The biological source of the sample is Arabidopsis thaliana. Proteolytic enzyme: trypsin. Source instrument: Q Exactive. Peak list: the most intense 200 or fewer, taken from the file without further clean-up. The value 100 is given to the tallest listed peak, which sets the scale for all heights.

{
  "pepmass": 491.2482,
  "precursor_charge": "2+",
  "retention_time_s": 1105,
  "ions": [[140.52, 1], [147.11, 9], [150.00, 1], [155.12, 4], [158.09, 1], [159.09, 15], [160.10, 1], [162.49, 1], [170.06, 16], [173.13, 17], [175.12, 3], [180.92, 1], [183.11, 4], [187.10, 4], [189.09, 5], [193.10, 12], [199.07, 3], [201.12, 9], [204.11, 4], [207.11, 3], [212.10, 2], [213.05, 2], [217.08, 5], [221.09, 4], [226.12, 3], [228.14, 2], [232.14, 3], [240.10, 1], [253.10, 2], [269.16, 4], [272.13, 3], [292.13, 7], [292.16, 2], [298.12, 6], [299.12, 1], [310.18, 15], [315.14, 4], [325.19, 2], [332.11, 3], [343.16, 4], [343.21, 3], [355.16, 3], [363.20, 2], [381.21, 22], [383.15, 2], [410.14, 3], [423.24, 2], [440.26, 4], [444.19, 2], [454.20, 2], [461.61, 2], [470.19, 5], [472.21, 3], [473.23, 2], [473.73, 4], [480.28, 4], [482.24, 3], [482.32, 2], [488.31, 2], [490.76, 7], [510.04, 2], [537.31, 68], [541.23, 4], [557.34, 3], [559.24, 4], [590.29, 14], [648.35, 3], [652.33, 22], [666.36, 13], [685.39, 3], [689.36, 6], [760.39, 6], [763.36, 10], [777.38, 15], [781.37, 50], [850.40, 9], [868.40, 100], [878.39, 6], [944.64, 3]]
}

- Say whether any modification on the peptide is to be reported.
  None.

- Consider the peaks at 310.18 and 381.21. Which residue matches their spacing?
  The gap amounts to 71.03; the matching residue is alanine (A) at residue mass 71.04.

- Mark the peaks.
  147.11 y1+, 173.13 a2+, 183.11 b2-H2O+, 189.09 SE-CO internal, 199.07 SE-H2O internal, 201.12 b2+, 217.08 SE internal, 228.14 GVA internal, 272.13 DGV internal, 310.18 y2+, 332.11 SED internal, 343.16 DGVA internal, 381.21 y3+, 480.28 y4+, 482.24 p-H2O++, 652.33 y6+, 763.36 y7-H2O+, 781.37 y7+, 850.40 y8-H2O+, 868.40 y8+

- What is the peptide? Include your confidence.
  - LSEDGVAYK (99%)

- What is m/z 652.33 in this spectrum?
  m/z 652.33 is y6+: the last 6 residues (DGVAYK), charge 1+.